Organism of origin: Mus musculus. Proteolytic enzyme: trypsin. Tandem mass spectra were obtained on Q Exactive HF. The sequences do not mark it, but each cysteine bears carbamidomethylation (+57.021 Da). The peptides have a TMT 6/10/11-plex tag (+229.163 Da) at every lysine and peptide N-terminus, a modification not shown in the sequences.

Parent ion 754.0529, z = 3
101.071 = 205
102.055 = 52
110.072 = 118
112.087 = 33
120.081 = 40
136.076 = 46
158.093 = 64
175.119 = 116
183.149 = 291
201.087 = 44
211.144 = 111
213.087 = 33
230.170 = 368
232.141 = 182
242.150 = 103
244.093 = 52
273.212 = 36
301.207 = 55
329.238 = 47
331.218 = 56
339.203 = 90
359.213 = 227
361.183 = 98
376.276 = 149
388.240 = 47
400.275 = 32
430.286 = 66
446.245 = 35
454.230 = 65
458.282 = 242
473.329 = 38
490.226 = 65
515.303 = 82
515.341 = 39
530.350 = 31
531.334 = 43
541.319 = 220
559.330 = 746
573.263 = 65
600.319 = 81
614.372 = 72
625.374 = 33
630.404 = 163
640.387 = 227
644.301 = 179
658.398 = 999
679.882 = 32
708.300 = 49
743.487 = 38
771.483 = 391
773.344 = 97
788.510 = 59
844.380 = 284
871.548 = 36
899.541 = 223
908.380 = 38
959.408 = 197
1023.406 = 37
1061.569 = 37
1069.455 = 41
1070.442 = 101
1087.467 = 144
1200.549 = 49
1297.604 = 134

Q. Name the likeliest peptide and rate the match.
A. EVTVIQPLQDAEAM(ox)EEGR
Probability correct: 99%

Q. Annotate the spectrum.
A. 101.071 = Imm-Q, 102.055 = Imm-E, 112.087 = Imm-R-17, 158.093 = y1-17, 175.119 = y1, 183.149 = internal-PL-28, 201.087 = internal-AE, 211.144 = internal-PL, 230.170 = intact tag, 232.141 = y2, 242.150 = internal-IQ, 244.093 = internal-QD, 331.218 = a1, 339.203 = internal-IQP, 359.213 = b1, 361.183 = y3, 430.286 = a2, 454.230 = internal-PLQD, 458.282 = b2, 490.226 = y4, 531.334 = a3, 541.319 = b3-18, 559.330 = b3, 573.263 = y5-64, 630.404 = a4, 640.387 = b4-18, 644.301 = y6-64, 658.398 = b4, 708.300 = y6, 743.487 = a5, 771.483 = b5, 773.344 = y7-64, 844.380 = y8-64, 871.548 = a6, 899.541 = b6, 908.380 = y8, 959.408 = y9-64, 1023.406 = y9, 1087.467 = y10-64, 1200.549 = y11-64, 1297.604 = y12-64